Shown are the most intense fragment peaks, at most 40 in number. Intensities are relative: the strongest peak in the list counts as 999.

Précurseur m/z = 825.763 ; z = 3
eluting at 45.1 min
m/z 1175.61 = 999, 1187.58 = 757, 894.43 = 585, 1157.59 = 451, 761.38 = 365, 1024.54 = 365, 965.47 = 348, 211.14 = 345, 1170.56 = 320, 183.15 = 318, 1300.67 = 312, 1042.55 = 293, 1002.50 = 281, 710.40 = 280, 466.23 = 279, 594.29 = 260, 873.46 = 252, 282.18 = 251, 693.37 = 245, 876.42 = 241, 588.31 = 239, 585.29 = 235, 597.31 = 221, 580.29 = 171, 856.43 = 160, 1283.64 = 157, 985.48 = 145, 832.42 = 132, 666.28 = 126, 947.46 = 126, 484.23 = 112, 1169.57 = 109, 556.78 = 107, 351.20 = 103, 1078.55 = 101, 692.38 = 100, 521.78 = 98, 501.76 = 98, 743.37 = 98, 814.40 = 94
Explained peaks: 351.20 y3 +FGK; 466.23 y4 +D; 894.43 y7 +PLW[Dioxidation]; 965.47 y8 +A; 1078.55 y9 +L; 1175.61 y10 +P; 588.31 y10++; 484.23 b4; 597.31 b5 +I; 710.40 b6 +L; 873.46 b7 +Y; 1002.50 b8 +E; 501.76 b8++; 1187.58 b10 +QG; 594.29 b10++; 1300.67 b11 +I; 666.28 y5-H2O; 876.42 y7-H2O; 947.46 y8-H2O; 1157.59 y10-H2O; 580.29 b5-NH3; 692.38 b6-H2O; 693.37 b6-NH3; 856.43 b7-NH3; 985.48 b8-NH3; 556.78 b9-H2O++; 1169.57 b10-H2O; 1170.56 b10-NH3; 585.29 b10-H2O++; 1283.64 b11-NH3; 183.15 IP-CO internal; 211.14 IP internal; 282.18 PLA internal
What it could be:
1) QAFHILYEQGIPLAPLW[Dioxidation]DFGK | very likely
Mods: dioxidation on W17 | Intensity explained: 86% | Stretches of unproven order: Q1-H4, Q9-G10, P15-W17, F19-K21

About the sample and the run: Sample: Arabidopsis thaliana. Cleaved with trypsin.